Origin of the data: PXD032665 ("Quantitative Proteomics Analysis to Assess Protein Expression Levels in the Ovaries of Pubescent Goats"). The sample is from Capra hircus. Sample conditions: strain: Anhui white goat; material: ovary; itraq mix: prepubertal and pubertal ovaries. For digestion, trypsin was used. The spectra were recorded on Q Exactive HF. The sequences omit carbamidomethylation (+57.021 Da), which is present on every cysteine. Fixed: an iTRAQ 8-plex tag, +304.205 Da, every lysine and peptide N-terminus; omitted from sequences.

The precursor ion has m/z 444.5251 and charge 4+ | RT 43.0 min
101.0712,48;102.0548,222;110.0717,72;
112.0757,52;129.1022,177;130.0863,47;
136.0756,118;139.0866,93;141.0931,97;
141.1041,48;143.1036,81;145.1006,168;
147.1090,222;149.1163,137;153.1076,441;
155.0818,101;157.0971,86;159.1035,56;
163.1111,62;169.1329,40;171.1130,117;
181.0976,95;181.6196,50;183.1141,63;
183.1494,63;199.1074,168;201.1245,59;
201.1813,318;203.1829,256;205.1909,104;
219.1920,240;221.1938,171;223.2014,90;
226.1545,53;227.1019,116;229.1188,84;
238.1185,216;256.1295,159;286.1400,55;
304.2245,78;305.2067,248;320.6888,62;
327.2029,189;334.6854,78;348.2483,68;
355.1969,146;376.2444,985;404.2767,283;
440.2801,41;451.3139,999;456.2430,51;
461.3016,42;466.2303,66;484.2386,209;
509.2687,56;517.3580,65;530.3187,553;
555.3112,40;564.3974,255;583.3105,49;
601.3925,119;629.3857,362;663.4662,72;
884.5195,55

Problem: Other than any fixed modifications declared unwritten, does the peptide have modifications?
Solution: No modification to report.

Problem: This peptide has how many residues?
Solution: Length: 12 residues.

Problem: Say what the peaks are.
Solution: {"451.3139": "y1", "564.3974": "y2", "663.4662": "y3", "376.2444": "b1", "530.3187": "b3", "629.3857": "b4", "348.2483": "a1", "601.3925": "a4", "355.1969": "GVPT internal", "484.2386": "PTGVE internal", "509.2687": "PGVPTG internal", "102.0548": "imm E"}

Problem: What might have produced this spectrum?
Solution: APGVPTGVEVLK
Certainty: 99%

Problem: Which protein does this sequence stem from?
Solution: Sulfotransferase (LOC102183750, A0A452F929), residues 86 to 97.

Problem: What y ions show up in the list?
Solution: y1, y2 and y3.

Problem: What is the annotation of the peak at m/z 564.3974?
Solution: At m/z 564.3974 the ion is y2, which denotes the last 2 residues (LK), charge 1+.

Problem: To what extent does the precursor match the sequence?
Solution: Against the calculated m/z of 444.5276, the error is -5.7 ppm.